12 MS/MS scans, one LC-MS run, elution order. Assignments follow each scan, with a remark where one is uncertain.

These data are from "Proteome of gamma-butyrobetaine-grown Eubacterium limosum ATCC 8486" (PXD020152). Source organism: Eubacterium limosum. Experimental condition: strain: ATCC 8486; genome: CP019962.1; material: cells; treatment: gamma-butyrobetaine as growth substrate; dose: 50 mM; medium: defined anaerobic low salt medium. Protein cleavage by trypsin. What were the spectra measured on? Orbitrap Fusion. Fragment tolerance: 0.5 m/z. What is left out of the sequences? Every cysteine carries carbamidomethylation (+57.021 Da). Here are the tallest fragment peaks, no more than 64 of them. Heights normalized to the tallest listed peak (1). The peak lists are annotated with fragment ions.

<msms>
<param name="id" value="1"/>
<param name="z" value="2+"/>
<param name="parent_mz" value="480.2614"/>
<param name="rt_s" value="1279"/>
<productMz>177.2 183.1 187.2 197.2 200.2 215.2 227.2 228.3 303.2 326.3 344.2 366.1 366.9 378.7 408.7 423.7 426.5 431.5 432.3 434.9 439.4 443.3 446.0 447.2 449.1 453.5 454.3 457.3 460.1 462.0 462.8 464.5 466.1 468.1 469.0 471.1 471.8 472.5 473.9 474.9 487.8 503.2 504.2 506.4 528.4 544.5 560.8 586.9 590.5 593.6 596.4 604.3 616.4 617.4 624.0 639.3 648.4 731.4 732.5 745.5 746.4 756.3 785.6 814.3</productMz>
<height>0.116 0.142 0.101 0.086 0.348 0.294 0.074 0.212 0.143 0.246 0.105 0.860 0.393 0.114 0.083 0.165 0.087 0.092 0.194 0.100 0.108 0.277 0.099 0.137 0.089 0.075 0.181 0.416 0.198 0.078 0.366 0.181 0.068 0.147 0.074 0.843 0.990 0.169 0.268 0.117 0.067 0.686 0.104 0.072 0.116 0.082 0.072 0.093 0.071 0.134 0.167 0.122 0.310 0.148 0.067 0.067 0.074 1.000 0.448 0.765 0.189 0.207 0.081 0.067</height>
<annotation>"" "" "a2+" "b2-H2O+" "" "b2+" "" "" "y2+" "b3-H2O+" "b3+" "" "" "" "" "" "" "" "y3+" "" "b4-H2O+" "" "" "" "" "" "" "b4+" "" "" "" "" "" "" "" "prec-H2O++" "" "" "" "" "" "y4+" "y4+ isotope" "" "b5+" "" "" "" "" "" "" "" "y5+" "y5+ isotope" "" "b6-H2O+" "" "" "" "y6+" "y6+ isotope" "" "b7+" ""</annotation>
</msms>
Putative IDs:
1) LTEIAEQR - 0.99
Chemical formula: C40H70N12O15
Error: -0.1 ppm
Protein: Ribulokinase (araB, A0AAC9QUT7)
Order not shown by the fragments: L1-T2

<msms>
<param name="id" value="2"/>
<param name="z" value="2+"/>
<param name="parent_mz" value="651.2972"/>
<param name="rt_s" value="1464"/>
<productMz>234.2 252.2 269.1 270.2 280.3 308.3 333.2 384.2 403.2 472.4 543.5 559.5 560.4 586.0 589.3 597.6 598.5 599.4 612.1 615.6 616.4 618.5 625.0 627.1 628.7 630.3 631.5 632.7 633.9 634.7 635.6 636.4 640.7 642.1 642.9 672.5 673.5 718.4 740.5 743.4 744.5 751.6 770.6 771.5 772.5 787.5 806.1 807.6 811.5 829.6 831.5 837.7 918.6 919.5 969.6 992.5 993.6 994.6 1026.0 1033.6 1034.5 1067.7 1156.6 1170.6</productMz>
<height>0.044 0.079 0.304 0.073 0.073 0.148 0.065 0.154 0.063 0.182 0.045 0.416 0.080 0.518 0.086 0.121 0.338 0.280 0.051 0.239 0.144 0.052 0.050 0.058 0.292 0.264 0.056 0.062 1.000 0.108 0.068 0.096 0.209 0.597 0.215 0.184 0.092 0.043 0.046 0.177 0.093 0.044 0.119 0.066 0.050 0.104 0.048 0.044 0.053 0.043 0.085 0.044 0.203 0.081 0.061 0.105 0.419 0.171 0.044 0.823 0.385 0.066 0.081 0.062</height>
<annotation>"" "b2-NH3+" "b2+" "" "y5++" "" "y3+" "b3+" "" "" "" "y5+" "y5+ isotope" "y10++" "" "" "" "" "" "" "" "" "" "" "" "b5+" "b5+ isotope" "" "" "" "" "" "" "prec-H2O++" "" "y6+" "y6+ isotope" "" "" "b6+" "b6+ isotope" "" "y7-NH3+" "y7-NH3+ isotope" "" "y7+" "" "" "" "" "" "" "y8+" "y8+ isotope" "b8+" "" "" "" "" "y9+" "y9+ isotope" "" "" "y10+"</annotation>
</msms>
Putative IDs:
1) MHDMDIPESVK - 0.99
Chemical formula: C54H88N14O19S2
Error: +0.5 ppm
Order not shown by the fragments: P7-E8, S9-K11

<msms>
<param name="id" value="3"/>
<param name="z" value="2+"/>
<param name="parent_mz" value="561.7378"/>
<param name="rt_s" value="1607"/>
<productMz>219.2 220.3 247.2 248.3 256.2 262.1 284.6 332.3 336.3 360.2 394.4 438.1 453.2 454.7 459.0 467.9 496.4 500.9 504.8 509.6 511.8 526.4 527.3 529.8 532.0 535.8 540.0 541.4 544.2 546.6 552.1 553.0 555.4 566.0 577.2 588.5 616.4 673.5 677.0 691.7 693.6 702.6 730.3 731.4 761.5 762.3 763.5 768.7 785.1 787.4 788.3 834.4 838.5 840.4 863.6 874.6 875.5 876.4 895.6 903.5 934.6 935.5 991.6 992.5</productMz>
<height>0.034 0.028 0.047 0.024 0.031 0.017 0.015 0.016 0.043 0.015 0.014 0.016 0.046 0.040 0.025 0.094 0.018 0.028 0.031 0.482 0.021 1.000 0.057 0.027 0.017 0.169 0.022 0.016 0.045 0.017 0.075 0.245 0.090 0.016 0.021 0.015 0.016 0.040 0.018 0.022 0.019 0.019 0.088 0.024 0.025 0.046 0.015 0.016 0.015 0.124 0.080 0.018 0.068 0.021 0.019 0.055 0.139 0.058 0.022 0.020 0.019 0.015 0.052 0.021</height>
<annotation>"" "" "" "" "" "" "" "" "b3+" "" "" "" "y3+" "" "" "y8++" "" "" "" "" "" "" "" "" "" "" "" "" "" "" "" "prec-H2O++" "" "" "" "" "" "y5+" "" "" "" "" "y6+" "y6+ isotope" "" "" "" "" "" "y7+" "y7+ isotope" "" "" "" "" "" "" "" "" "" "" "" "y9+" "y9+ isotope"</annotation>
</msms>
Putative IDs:
1) MGFGGGYYDR - 0.99
Chemical formula: C50H67N13O15S
Error: +0.9 ppm
Order not shown by the fragments: G6-Y7, Y8-R10

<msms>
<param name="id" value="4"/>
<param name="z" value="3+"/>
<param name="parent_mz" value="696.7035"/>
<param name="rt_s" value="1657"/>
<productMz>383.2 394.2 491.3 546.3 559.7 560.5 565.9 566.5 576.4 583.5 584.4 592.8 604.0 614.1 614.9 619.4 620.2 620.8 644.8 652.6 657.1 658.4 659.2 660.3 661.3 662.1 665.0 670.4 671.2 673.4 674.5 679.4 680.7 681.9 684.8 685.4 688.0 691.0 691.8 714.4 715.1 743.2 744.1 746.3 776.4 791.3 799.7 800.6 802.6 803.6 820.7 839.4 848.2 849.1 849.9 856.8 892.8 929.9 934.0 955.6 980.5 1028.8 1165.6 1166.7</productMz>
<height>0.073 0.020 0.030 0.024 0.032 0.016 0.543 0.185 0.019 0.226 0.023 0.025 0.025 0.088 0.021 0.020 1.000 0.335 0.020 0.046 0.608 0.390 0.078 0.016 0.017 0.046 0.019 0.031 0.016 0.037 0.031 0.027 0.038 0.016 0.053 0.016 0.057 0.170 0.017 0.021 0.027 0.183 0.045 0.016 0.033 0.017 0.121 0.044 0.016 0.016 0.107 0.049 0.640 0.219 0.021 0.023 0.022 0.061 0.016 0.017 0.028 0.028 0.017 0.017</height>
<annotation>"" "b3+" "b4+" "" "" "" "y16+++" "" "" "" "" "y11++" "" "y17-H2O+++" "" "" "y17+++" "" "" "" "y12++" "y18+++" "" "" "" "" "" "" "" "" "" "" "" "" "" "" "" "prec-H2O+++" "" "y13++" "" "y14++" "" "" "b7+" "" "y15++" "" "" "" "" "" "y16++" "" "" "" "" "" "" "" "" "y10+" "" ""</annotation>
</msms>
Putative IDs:
1) DDYPIGDKRPELIISATGK - 0.99
Chemical formula: C92H150N24O31
Error: -0.6 ppm
Protein: Diol dehydratase small subunit (pduE, A0AAC9QT38)
Order not shown by the fragments: P10-K19

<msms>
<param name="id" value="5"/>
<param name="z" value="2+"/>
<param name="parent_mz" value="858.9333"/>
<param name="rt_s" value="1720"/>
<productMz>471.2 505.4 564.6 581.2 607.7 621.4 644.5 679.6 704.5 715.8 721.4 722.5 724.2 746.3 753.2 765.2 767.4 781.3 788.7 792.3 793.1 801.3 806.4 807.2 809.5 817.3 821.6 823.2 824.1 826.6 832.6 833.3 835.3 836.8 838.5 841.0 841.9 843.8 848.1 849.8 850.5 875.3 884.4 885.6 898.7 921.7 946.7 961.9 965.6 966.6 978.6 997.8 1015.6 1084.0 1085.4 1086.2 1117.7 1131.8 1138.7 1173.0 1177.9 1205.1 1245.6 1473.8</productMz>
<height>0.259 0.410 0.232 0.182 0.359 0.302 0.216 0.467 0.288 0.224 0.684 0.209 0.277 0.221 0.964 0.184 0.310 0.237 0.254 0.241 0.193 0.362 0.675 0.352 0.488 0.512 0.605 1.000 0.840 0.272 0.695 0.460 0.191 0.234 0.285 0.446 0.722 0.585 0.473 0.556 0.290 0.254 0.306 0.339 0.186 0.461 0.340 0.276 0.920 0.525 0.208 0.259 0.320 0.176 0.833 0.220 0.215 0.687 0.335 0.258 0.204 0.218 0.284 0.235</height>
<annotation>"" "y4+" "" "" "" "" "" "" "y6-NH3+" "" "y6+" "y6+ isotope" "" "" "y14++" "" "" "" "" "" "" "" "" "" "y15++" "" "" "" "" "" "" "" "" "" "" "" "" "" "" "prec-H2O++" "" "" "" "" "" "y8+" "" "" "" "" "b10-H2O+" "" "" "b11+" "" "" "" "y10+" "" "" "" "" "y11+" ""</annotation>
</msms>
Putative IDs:
1) VISGDNPLTVSEVACR - 0.99
Chemical formula: C71H121N21O26S
Error: +0.5 ppm
Order not shown by the fragments: S3-D5, P7-L8, T9-V10, V13-R16

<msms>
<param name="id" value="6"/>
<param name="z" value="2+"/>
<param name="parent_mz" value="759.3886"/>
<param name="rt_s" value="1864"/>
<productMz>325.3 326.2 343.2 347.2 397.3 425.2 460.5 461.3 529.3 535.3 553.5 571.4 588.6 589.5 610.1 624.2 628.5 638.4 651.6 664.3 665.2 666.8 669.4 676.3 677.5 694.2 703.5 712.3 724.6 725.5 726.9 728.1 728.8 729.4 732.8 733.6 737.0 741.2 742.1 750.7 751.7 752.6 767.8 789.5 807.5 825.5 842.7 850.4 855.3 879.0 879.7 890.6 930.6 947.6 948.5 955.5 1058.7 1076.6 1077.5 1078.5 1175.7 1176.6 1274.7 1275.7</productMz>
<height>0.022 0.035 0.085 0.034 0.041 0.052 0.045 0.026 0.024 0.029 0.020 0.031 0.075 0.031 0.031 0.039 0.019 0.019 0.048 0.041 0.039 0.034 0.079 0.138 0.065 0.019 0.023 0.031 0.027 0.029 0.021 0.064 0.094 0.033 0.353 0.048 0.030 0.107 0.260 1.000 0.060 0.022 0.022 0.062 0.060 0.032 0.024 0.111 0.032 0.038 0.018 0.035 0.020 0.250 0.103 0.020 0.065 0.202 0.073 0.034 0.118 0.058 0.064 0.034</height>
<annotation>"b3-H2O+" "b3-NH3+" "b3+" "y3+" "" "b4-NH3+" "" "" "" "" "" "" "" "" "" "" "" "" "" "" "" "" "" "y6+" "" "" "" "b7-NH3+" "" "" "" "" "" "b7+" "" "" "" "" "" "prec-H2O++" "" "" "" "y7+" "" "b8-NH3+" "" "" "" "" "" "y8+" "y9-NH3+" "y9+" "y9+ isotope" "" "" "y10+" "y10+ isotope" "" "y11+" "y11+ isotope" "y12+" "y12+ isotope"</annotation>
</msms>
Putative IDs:
1) QDVVEGTISELAEK - 0.99
Chemical formula: C64H108N16O26
Error: +0.4 ppm
Order not shown by the fragments: Q1-D2, S9-L11, A12-K14

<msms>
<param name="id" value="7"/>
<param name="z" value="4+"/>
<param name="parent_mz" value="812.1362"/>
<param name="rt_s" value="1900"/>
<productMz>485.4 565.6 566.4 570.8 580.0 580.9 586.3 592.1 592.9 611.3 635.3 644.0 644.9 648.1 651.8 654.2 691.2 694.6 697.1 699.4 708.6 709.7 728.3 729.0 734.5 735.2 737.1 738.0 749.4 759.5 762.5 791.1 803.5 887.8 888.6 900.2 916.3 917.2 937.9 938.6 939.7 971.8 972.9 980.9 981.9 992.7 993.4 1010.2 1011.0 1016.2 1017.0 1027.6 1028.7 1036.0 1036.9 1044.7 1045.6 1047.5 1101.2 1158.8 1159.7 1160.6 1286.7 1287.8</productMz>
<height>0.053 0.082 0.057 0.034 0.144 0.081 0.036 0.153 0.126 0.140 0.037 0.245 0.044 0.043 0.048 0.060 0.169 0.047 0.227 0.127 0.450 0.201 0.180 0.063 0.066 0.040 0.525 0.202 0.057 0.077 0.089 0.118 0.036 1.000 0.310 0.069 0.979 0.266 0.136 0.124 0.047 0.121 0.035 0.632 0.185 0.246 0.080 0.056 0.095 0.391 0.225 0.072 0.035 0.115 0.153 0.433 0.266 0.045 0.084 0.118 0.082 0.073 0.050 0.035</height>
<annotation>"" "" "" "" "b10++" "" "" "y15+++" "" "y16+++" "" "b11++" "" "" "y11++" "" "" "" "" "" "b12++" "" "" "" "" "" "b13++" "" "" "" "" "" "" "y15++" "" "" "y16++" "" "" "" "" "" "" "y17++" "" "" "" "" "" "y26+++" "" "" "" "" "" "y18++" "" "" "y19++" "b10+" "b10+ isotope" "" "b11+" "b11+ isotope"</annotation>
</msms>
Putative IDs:
1) SLAYIDHNMLQEGPENMDDHIYIQTVAK - 0.90
Chemical formula: C141H217N37O47S2
Error: -0.4 ppm
Order not shown by the fragments: S1-L2, A3-M9, P14-M17, D18-K28

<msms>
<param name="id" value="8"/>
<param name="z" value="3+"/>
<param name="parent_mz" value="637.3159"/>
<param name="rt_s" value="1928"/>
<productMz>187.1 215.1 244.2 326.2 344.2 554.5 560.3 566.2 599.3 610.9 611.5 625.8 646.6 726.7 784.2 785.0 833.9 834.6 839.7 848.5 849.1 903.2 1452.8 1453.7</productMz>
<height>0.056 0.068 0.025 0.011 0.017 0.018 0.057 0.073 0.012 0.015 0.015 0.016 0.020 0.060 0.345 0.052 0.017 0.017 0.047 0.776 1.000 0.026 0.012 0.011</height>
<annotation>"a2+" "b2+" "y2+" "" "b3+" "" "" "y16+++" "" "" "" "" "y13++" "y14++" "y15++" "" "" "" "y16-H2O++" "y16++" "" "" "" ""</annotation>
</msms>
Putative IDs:
1) DVEDCAIVLSAIAGHDPK - 0.90
Chemical formula: C81H132N22O29S
Error: +0.4 ppm
Protein: Glutamyl-tRNA(Gln) amidotransferase subunit A (gatA, A0AAC9QVC8)
Order not shown by the fragments: D1-V2, A6-D16, P17-K18

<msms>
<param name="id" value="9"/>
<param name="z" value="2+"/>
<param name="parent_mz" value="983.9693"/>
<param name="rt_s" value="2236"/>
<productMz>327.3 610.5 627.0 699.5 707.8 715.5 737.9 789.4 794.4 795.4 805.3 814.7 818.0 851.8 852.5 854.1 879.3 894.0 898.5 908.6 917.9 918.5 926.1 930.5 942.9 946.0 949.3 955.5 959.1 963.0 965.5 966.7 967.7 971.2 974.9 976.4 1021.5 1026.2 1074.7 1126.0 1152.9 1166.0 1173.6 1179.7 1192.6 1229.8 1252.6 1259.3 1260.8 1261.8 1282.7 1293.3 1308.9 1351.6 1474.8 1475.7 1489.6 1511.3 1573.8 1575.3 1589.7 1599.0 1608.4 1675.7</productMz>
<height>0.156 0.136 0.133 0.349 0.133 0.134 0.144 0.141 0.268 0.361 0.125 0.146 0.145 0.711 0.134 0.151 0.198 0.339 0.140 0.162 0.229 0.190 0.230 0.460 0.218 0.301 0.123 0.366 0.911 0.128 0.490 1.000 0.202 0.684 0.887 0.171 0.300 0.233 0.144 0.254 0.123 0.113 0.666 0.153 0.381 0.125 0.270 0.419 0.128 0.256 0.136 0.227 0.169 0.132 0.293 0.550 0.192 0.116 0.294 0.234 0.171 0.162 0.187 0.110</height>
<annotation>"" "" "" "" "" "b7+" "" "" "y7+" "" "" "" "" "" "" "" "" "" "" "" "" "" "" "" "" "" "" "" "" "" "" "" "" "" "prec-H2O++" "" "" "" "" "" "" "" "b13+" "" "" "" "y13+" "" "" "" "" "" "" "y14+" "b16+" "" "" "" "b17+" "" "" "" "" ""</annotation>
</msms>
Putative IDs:
1) GLATLCVGGGMGVSTIVEMD - 0.90
Chemical formula: C81H139N21O29S3
Error: +1.6 ppm
Protein: Acetyl-CoA acetyltransferase (B2M23_01195, A0AAC9QRC8)
Order not shown by the fragments: G1-C6, G8-V13, S14-I16, E18-D20

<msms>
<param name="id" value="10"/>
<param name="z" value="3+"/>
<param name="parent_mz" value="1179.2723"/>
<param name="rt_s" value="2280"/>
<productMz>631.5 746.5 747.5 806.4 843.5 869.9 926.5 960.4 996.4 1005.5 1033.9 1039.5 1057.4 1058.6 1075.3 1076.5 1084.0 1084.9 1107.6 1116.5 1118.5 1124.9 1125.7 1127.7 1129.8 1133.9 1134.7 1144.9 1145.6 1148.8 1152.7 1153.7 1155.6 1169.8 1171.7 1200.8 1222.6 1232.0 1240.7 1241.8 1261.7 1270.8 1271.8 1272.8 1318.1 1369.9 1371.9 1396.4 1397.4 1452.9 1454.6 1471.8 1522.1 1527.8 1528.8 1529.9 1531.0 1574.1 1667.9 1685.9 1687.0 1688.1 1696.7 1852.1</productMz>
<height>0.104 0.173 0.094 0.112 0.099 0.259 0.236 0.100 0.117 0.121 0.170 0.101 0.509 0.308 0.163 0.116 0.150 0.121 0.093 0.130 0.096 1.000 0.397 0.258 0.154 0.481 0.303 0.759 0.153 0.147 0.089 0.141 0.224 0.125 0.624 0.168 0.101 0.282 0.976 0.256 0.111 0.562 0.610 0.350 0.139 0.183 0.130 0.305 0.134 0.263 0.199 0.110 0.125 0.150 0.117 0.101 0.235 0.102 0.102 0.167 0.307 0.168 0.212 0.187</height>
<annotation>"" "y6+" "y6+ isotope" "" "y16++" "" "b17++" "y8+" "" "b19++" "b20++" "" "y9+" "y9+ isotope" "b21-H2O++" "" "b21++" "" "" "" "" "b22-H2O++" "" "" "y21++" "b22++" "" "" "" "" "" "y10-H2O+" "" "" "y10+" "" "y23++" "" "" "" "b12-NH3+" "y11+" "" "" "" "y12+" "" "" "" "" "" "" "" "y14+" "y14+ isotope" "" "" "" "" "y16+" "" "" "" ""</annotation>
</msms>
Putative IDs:
1) LHLIPSGIFNEGGECLIGTGTVVNPDVLEDEIK - 0.90
Chemical formula: C156H251N39O52S
Error: +1.0 ppm
Protein: Adenylosuccinate synthetase (purA, A0AAC9QTB4)
Order not shown by the fragments: L1-N10, E11-G12, G13-I17, G18-T19, D26-V27, L28-K33

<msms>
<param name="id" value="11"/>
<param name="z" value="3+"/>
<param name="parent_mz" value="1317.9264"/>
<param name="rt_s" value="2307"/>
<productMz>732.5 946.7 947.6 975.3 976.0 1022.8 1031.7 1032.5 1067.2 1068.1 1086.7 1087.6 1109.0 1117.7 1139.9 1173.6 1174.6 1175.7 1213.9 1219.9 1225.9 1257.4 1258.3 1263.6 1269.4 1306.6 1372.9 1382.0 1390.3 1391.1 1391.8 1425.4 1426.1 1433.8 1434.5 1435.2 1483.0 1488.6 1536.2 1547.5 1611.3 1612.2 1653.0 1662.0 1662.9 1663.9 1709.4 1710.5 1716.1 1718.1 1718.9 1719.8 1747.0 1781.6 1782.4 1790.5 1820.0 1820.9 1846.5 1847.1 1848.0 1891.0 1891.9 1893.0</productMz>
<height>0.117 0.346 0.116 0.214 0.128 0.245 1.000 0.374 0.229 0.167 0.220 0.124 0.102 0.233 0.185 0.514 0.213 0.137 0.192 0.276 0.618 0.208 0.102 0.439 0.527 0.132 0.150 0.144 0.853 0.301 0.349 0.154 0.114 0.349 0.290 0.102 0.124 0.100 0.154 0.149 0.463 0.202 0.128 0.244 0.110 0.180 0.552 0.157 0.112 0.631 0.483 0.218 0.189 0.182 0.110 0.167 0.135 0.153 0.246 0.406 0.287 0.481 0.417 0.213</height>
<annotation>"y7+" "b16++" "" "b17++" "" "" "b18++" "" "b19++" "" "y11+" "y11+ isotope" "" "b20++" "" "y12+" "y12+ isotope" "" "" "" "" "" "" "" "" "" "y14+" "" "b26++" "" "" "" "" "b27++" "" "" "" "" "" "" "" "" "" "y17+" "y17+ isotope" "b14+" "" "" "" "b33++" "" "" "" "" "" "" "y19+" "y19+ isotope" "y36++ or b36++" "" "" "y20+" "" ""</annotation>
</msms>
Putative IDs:
1) LFEDGAEEVHEM[+15.9949]MEDLGIATGSSDAQSPEGATIGSLIE - 0.50
2) LFEDGAEEVHEMM[+15.9949]EDLGIATGSSDAQSPEGATIGSLIE - 0.40
Too few site-determining ions to place the modification firmly.
Protein: Ubiquinone biosynthesis protein COQ7 (B2M23_19825, A0AAC9W4S5)

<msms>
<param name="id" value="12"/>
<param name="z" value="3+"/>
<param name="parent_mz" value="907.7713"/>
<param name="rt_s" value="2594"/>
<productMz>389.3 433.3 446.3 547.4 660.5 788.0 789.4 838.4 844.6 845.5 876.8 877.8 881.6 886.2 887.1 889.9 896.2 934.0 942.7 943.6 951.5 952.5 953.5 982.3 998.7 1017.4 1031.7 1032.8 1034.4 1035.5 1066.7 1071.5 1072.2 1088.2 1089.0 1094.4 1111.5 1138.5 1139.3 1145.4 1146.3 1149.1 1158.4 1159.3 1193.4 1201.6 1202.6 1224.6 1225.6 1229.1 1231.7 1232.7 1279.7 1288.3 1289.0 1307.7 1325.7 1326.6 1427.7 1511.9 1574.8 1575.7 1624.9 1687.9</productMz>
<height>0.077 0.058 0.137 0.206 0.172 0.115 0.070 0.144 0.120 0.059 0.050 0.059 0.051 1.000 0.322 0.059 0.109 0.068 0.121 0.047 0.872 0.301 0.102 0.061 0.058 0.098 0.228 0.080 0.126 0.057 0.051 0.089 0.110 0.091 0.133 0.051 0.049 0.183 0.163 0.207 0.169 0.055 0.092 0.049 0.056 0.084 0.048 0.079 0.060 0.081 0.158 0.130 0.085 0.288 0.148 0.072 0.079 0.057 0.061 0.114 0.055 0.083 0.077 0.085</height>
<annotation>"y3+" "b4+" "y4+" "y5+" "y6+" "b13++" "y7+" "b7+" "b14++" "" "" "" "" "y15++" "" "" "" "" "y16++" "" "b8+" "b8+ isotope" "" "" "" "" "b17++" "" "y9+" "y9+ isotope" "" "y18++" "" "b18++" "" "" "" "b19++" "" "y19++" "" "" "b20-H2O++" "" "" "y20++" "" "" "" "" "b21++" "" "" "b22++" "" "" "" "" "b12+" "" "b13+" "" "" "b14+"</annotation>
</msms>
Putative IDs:
1) DGFLFEEIPYTDFLMNEITGEIK - 0.99
Chemical formula: C126H185N25O40S
Error: -0.4 ppm
Order not shown by the fragments: D1-F3, P9-D12, M15-N16